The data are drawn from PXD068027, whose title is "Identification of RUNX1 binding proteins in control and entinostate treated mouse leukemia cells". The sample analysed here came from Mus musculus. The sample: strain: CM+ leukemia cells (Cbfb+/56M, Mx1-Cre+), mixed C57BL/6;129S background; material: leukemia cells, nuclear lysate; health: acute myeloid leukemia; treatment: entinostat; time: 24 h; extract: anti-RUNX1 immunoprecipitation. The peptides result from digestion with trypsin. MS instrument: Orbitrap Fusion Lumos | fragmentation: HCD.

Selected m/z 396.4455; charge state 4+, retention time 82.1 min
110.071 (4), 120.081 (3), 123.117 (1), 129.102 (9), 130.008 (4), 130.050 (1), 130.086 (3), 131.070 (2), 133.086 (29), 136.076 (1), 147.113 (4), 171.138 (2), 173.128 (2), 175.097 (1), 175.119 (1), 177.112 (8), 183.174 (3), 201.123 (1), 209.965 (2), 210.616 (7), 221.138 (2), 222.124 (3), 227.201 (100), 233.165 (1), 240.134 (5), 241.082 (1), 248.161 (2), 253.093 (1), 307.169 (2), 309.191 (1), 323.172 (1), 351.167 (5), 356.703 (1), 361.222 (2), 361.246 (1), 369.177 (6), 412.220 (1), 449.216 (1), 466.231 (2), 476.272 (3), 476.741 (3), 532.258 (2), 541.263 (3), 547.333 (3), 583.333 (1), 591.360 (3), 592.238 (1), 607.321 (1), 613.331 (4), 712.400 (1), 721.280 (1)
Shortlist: {"EKEPEEEVHDLTK": "99%"}
Molecular formula: C67H107N17O27
Theoretical neutral mass: 1581.7522 Da
Share of listed intensity explained: 21%
Bonds covered: 6 of 12
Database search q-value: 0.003
From protein: Fermitin family homolog 3 (Fermt3, Q8K1B8)
Species: Mus musculus
Measured neutral mass: 1581.753 Da
Residues the ladder does not order: E1-E7
Labelled peaks: Imm-H 110.071, y1-H2O 129.102, y1-NH3 130.086, y1 147.113, b2-H2O 240.134, y2 248.161, y5^2 307.169, y6^2 356.703, y3 361.246, b3-H2O 369.177, y7-H2O^2 412.220, b4-H2O 466.231, y4 476.272, y8-H2O^2 476.741, y9-H2O^2 541.263, y5 613.331, y6 712.400